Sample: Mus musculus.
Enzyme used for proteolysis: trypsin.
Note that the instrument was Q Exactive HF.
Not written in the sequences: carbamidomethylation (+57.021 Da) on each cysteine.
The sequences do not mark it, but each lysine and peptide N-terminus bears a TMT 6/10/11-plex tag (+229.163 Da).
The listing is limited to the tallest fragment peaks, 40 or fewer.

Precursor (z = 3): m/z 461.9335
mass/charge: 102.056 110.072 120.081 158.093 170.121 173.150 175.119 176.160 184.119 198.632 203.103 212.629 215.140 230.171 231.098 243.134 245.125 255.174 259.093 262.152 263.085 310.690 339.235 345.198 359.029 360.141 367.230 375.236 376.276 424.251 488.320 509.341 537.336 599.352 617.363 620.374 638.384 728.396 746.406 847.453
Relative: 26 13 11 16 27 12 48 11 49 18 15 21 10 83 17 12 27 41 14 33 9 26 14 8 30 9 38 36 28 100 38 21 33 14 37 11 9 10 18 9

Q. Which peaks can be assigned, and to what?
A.
175.12: y1
262.15: y2
375.24: y3
488.32: y4
617.36: y5
746.41: y6
847.45: y7
367.23: b1
184.12: b1^2+
424.25: b2
212.63: b2^2+
537.34: b3
638.38: b4
158.09: y1-17
245.13: y2-17
599.35: y5-18
728.40: y6-18
620.37: b4-18
310.69: b4-18^2+
339.24: a1
509.34: a3
203.10: TE-28 internal
215.14: LT internal
231.10: TE internal
243.13: EL internal
259.09: EE internal
360.14: TEE internal
102.06: imm(E)
110.07: imm(H)
230.17: cleaved tag

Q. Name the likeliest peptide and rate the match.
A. HGLTEELLSR [very strong, 99%]

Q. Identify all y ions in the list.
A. y1, y2, y3, y4, y5, y6 and y7.

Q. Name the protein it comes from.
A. E3 ubiquitin-protein ligase HECTD1 (Hectd1, Q69ZR2), residues 230 to 239.

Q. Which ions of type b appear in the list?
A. b1, b2, b3 and b4.

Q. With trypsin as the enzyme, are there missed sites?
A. None present.